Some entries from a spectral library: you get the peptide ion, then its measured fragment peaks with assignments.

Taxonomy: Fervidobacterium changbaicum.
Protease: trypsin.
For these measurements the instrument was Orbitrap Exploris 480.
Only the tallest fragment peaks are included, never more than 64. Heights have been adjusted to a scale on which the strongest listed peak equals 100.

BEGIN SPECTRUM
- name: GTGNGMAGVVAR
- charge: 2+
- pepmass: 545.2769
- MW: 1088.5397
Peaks
120.081:7%
122.071:7%
127.050:6%
129.102:27%
130.086:6%
131.081:25% a2
133.043:6%
136.075:25%
141.066:11% b2-H2O
147.113:13%
157.133:6%
158.093:17% y1-NH3
159.076:21% b2
159.092:38%
167.094:18%
172.071:11% internal-GN
175.119:99% y1
175.137:8%
178.061:15%
185.129:10%
195.087:34%
197.128:7%
198.088:12% b3-H2O
201.124:9%
226.119:13%
226.552:42%
229.130:7% y2-NH3
246.157:7% y2
249.160:6%
255.146:16%
258.123:8%
267.110:14%
276.103:8%
284.135:8%
286.142:9%
300.157:9%
308.100:9%
312.167:11%
327.145:15%
344.171:70%
345.225:17% y3
352.129:7%
361.201:7%
370.136:19% b5-NH3
371.208:7%
385.245:5%
415.211:16%
425.179:10%
475.261:5%
501.215:5%
501.314:64% y5
527.305:7%
528.293:28%
531.268:11%
536.269:7% p-H2O++
572.350:100% y6
682.361:6%
703.391:23% y7
760.413:50% y8
874.462:8% y9
894.431:19%
914.450:18% y10-NH3
915.469:8%
931.477:24% y10
END SPECTRUM
Probability correct: 99%

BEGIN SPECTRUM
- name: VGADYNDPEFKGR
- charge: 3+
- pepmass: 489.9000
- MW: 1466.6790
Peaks
120.081:15% F immonium
127.050:10%
129.066:13%
129.102:86% a2
130.086:41%
133.043:85%
136.075:71% Y immonium
141.066:13%
143.117:84%
147.113:61%
157.096:30% b2
171.112:26%
175.119:25% y1
198.086:18%
199.107:14%
204.080:40%
215.048:38%
218.059:28%
226.532:10%
226.564:27%
229.154:19%
232.075:34%
232.139:17% y2
240.135:12%
244.092:27% internal-GAD
248.159:18%
251.103:22%
296.106:13%
301.128:10%
303.149:11%
331.143:33%
345.213:52%
367.203:28% y6++
371.190:11%
393.139:11% internal-DYN
400.985:11%
418.995:17%
452.721:11%
461.159:14%
462.282:10%
487.231:13%
505.244:51%
507.306:20% y4
524.228:13%
531.271:21%
532.735:49%
560.228:14%
563.271:11% y9++
589.275:15%
589.784:10%
603.271:10%
604.312:31%
617.784:29%
720.249:16%
730.336:13%
731.328:9%
733.398:100% y6
741.372:48%
742.363:23%
848.421:14% y7
890.365:21%
904.432:37%
962.468:24% y8
1064.462:48%
END SPECTRUM
Probability correct: 99%

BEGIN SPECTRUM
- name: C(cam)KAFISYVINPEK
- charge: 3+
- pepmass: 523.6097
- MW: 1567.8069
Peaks
120.081:35% F immonium
129.102:32% y1-H2O
130.086:6% y1-NH3
133.043:5% a1
136.076:100% Y immonium
143.118:6%
147.113:17% y1
159.113:8%
173.127:4% internal-IS-CO
175.119:8%
176.655:4%
185.165:16% internal-VI-CO
187.108:4% y3++
199.107:9% internal-PE-CO
201.124:5% internal-IS
212.103:6% internal-NP
213.159:8% internal-VI
223.108:22% internal-SY-CO
226.531:20%
226.563:63%
227.103:15% internal-PE
228.134:9% internal-IN
235.145:13% internal-YV-CO
251.102:8% internal-SY
258.144:10% y2-H2O
263.139:4% internal-YV
274.154:4%
276.154:6% y2
284.470:4%
296.666:8%
327.206:4%
341.143:5% internal-NPE
342.113:3%
350.169:4% internal-SYV
360.170:6% b3
373.208:84% y3
374.157:11%
402.058:4%
470.225:11% y4-NH3
478.212:4%
480.253:4%
486.217:8%
487.251:31% y4
501.217:5%
507.238:19% b4
564.298:4%
592.323:5%
594.264:6%
600.333:38% y5
611.310:5%
620.323:8% b5
689.344:10% b6-H2O
699.406:37% y6
707.355:12% b6
799.364:10%
816.431:5%
862.465:14% y7
870.423:8% b7
872.409:3%
886.733:4%
949.495:10% y8
969.505:5%
1086.621:3%
1296.674:4%
END SPECTRUM
Probability correct: 99%

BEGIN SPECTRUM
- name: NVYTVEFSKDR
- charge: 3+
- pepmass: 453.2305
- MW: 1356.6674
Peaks
120.081:12% F immonium
127.087:9%
128.107:5%
129.102:17%
136.076:38% Y immonium
141.102:9%
143.118:5%
147.113:7%
155.118:8%
169.097:12%
171.113:4%
173.129:100%
175.071:8%
175.119:21% y1
183.114:5%
183.149:15%
186.124:40% a2
189.088:9%
192.102:6%
193.082:20%
201.124:20%
211.143:12%
214.119:7% b2
217.082:18%
226.559:18%
229.117:4%
237.124:11%
240.134:4%
247.109:8%
254.153:4%
255.145:9%
258.146:7%
265.119:7%
272.171:6%
276.155:7%
282.181:7%
298.177:5%
320.163:5%
330.166:12% internal-TVE
337.187:4%
375.224:4%
391.197:5% y6++
403.149:4%
403.219:7%
407.693:4%
423.199:6%
429.236:5%
440.731:5% y7++
445.213:6%
474.225:5%
488.311:5%
491.256:7% y8++
502.214:8%
505.272:10% y4
515.367:5%
561.295:4%
572.783:5% y9++
652.340:19% y5
704.382:32%
724.364:4%
725.501:5%
781.383:23% y6
880.457:15% y7
981.499:6% y8
END SPECTRUM
Probability correct: 99%